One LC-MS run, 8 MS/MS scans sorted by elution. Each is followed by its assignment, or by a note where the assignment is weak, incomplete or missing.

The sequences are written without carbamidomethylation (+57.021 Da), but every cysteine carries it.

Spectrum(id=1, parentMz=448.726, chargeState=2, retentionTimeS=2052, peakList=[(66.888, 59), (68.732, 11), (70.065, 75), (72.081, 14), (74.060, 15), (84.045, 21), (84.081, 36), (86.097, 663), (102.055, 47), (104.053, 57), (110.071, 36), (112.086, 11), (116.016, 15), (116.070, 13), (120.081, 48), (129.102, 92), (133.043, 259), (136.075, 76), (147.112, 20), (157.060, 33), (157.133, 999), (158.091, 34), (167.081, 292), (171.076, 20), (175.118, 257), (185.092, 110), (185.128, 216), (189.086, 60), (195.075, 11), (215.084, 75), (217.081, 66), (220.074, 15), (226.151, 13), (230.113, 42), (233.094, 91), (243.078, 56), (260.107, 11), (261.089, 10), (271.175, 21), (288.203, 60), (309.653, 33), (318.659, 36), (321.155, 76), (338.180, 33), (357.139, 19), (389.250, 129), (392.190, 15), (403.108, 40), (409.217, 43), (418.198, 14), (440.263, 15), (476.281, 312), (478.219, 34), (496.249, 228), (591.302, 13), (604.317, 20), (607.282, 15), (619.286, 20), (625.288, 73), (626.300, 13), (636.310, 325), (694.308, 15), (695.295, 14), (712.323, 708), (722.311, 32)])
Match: ALSESYAR (fairly high)
Mods: none
Matched intensity: 56%
Measured neutral mass: 895.437 Da
Matched peaks: 175.118 [y1]; 409.217 [y3]; 496.249 [y4]; 625.288 [y5]; 712.323 [y6]; 185.128 [b2]; 158.091 [y1-NH3]; 392.190 [y3-NH3]; 607.282 [y5-H2O]; 694.308 [y6-H2O]; 695.295 [y6-NH3]; 157.133 [a2]; 189.086 [int SE-CO]; 217.081 [int SE]; 84.045 [imm E-H2O]; 86.097 [imm L/I]; 102.055 [imm E]; 112.086 [imm R-NH3]; 136.075 [imm Y]

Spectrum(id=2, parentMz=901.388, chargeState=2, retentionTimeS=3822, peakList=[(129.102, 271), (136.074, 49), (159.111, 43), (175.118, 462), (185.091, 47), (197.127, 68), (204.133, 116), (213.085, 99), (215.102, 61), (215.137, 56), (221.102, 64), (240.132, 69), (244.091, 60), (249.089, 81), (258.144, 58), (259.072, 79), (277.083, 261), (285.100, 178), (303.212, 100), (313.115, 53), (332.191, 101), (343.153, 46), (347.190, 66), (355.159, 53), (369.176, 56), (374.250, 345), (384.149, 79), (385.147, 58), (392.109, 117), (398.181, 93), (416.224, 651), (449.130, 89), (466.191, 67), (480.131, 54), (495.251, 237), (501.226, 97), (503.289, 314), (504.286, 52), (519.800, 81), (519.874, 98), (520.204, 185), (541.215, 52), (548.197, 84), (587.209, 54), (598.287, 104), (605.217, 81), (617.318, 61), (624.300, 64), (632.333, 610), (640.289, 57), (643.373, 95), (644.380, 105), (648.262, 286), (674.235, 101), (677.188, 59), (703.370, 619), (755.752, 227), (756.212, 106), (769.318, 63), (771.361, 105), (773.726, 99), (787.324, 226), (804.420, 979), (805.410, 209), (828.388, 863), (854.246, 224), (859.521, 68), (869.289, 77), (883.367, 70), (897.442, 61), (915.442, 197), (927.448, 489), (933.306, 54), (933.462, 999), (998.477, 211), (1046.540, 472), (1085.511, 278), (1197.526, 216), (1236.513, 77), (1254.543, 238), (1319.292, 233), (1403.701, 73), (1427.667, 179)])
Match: no peptide assigned
Measured neutral mass: 1800.761 Da

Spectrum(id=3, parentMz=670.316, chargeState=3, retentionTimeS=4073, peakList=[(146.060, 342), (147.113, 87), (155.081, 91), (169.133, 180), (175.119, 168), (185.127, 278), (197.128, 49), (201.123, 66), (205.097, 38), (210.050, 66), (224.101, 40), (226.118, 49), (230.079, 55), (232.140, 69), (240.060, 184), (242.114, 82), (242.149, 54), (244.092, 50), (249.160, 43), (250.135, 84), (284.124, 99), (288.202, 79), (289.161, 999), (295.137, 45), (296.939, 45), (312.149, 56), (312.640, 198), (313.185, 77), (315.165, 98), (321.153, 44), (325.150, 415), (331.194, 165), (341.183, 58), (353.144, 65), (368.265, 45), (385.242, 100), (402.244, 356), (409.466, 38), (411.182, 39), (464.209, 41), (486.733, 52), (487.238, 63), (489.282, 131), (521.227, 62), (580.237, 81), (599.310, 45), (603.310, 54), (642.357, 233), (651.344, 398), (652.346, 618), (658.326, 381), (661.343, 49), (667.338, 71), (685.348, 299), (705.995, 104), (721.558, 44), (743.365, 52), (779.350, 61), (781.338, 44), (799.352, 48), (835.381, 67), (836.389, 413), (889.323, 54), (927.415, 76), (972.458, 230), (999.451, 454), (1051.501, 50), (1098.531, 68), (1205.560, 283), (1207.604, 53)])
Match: none found
Measured neutral mass: 2007.926 Da

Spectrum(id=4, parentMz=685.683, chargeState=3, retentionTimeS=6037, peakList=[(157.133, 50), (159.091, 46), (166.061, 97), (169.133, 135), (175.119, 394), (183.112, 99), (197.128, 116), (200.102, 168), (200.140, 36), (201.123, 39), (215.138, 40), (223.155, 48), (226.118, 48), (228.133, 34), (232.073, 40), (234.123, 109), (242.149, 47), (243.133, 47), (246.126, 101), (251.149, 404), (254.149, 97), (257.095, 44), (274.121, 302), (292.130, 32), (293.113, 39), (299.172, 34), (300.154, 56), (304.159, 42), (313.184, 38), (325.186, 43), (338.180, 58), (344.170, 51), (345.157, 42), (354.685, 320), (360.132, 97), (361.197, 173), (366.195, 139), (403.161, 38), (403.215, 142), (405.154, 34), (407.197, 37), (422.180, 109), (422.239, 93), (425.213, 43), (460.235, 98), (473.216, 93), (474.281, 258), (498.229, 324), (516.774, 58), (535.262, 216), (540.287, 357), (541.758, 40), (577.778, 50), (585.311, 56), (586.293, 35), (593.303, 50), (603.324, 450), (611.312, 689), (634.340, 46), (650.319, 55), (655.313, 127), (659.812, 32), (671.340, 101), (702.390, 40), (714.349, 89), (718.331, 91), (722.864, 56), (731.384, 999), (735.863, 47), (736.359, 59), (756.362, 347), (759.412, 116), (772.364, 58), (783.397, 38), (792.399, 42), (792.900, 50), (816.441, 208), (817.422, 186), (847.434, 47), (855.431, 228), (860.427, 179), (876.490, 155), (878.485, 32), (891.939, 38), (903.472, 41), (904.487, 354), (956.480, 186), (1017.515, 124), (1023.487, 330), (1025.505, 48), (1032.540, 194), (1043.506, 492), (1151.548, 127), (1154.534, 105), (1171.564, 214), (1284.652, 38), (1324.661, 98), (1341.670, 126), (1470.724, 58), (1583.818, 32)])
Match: unassigned
Measured neutral mass: 2054.027 Da

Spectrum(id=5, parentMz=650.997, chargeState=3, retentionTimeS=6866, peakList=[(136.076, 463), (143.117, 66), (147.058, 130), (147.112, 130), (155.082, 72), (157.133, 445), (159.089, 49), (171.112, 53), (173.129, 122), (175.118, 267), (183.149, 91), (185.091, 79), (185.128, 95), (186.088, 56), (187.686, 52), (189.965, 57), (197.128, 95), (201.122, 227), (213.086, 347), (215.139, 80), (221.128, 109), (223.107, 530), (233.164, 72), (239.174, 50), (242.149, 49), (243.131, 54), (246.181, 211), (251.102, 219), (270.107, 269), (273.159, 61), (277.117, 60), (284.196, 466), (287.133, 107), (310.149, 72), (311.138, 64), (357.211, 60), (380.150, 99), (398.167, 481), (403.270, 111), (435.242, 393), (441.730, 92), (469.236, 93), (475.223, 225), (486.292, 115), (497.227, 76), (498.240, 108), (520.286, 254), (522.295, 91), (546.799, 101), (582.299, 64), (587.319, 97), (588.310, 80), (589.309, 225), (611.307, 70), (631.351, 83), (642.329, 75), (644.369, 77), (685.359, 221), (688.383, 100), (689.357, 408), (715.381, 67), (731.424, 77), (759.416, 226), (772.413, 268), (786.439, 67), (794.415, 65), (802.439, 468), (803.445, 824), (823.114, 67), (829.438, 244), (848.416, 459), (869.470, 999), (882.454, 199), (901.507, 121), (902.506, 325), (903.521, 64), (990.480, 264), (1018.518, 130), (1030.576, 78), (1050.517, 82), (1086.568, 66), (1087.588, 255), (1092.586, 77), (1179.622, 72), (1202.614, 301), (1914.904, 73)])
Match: none found
Measured neutral mass: 1949.969 Da

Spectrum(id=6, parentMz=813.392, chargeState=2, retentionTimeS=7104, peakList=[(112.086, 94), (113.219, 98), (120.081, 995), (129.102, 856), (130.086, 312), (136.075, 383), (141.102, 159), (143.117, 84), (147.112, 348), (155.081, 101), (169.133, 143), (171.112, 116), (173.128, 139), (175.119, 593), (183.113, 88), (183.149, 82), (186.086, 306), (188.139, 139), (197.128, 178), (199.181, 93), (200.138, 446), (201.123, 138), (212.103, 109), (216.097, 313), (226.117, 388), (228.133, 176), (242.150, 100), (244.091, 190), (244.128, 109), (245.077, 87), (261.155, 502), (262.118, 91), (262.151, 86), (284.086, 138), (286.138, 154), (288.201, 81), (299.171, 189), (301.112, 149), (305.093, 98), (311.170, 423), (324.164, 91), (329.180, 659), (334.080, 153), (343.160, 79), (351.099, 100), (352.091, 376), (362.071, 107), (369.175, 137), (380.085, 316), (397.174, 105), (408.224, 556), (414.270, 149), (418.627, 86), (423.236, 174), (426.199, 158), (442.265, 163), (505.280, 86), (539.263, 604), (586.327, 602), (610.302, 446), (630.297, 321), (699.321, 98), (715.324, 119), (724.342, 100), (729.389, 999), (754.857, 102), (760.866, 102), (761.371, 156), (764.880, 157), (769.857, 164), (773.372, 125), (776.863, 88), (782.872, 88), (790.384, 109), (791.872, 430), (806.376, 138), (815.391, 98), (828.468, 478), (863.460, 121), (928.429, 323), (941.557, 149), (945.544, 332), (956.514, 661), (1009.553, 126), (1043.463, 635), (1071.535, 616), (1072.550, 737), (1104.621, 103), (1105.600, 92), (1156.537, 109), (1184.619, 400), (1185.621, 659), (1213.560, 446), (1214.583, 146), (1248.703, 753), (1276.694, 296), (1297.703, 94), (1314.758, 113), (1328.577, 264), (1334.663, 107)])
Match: LGQNGLDNGFAMFNK (high)
Mods: none
Matched intensity: 27%
Measured neutral mass: 1624.769 Da
Matched peaks: 147.112 [y1]; 261.155 [y2]; 408.224 [y3]; 539.263 [y4]; 610.302 [y5]; 928.429 [y8]; 1043.463 [y9]; 1156.537 [y10]; 1213.560 [y11]; 171.112 [b2]; 299.171 [b3]; 129.102 [y1-H2O]; 130.086 [y1-NH3]; 244.128 [y2-NH3]; 143.117 [a2]; 286.138 [int GLD]; 343.160 [int LDN]; 120.081 [imm F]
Likely also present: LTNILDGGIPNTELR [z=2] - 175.119 [y1]; 288.201 [y2]; 329.180 [b3]; 442.265 [b4]; 729.389 [y6]; 956.514 [y9]; 1071.535 [y10]; 1184.619 [y11]; 1297.703 [y12]

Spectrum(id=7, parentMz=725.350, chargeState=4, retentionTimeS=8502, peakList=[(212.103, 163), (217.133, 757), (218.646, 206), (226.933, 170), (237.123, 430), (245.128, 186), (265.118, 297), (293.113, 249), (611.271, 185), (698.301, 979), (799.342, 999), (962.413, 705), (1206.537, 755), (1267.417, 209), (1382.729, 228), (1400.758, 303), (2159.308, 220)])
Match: AIYDIERPDLITYEPFYTSGYEDK (fairly high)
Mods: none
Matched intensity: 86%
Measured neutral mass: 2897.371 Da
Matched peaks: 611.271 [y5]; 698.301 [y6]; 799.342 [y7]; 962.413 [y8]; 1206.537 [y10]; 1400.758 [b12]; 1382.729 [b12-H2O]; 217.133 [int PF-CO]; 237.123 [int TY-CO]; 245.128 [int PF]; 265.118 [int TY]; 293.113 [int YE]

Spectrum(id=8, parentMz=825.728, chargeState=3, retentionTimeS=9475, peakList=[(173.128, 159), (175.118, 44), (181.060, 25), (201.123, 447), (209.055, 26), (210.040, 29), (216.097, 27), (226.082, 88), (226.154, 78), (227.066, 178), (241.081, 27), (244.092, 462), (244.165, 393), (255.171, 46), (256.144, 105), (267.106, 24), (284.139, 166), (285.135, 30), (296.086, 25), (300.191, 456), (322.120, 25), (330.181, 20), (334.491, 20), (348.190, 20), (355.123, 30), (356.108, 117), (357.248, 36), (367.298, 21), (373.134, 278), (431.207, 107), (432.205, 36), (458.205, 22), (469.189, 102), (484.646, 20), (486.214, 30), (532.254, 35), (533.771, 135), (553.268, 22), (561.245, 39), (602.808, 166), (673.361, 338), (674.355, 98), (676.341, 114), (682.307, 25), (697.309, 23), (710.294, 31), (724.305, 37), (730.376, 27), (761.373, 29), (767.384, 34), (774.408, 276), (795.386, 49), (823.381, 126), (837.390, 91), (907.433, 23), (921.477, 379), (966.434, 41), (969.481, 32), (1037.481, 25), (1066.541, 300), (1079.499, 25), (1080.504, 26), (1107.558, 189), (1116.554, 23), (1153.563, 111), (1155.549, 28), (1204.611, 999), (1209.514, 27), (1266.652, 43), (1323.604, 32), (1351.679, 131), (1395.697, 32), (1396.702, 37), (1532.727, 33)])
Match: unassigned
Measured neutral mass: 2474.162 Da
A peptide near this m/z would explain some peaks: SLVFPWFTPGSSGLR [z=2] - 175.118 [y1]; 201.123 [b2]; 300.191 [b3]; 673.361 [y7]; 774.408 [y8]; 921.477 [y9]; 1107.558 [y10]; 1204.611 [y11]; 1351.679 [y12]

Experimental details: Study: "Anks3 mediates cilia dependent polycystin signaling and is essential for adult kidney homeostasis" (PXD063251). organism=Mus musculus. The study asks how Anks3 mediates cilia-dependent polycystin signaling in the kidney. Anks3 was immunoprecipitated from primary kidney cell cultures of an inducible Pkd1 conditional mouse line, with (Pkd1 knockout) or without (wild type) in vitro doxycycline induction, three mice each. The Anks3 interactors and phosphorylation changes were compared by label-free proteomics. Sample details: strain: Pkd1 flox/flox; Pax8rtTA; TetOCre; material: primary kidney cell culture; extract: anti-Anks3 immunoprecipitate, 75 kDa gel band. The protease used was trypsin. Spectra were acquired on Q Exactive Plus.